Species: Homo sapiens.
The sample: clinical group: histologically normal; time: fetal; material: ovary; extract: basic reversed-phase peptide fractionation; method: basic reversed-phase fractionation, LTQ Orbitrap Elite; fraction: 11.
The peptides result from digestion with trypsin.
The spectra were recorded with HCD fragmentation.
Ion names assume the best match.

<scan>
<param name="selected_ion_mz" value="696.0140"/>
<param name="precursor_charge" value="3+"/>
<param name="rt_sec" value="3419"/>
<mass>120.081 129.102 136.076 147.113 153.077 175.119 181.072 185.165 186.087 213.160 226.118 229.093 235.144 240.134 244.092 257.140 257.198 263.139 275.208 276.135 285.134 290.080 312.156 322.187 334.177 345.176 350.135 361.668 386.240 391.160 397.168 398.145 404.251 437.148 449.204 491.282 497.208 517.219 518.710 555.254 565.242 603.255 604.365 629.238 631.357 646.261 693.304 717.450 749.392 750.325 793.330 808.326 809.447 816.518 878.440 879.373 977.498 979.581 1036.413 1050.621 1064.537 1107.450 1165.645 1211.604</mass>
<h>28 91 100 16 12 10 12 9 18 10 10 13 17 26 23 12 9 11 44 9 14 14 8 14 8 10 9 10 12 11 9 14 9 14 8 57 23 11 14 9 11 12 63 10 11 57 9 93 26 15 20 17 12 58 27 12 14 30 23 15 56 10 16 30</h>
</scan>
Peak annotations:
y1: 147.113
y2: 275.208
y3: 404.251
y4: 491.282
y5: 604.365
y6: 717.450
y7: 816.518
y8: 979.581
y9: 1050.621
y10: 1165.645
b2: 229.093
b4: 517.219
b5: 646.261
b6: 793.330
b6++: 397.168
b8: 1036.413
b8++: 518.710
b9: 1107.450
y1-H2O: 129.102
y2-H2O: 257.198
y3-H2O: 386.240
b5-NH3: 629.238
int. VL-CO: 185.165
int. VL: 213.160
int. YV-CO: 235.144
int. QD: 244.092
int. YV: 263.139
int. FQ: 276.135
int. C[Carbamidomethyl]E: 290.080
int. AYV: 334.177
int. SEK: 345.176
int. DAY: 350.135
int. FQD: 391.160
int. C[Carbamidomethyl]EF: 437.148
int. DAYV: 449.204
int. KC[Carbamidomethyl]EF: 565.242
imm F: 120.081
imm Y: 136.076
Peptide candidates:
1. [Carbamyl]-GQKC[Carbamidomethyl]EFQDAYVLLSEKK (confidence 0.99)
PTMs: carbamylation on the N-terminus and carbamidomethylation on C4
Monoisotopic mass: 2085.0201 Da
Mass error: +0.0 ppm
Explained intensity: 69%
Bonds covered: 14 of 16
Source protein: 60 kDa heat shock protein, mitochondrial (HSPD1, P10809)
Position in protein: 234-250
Species: Homo sapiens
Order not fixed by the main ion series: G1-Q2, K3-C4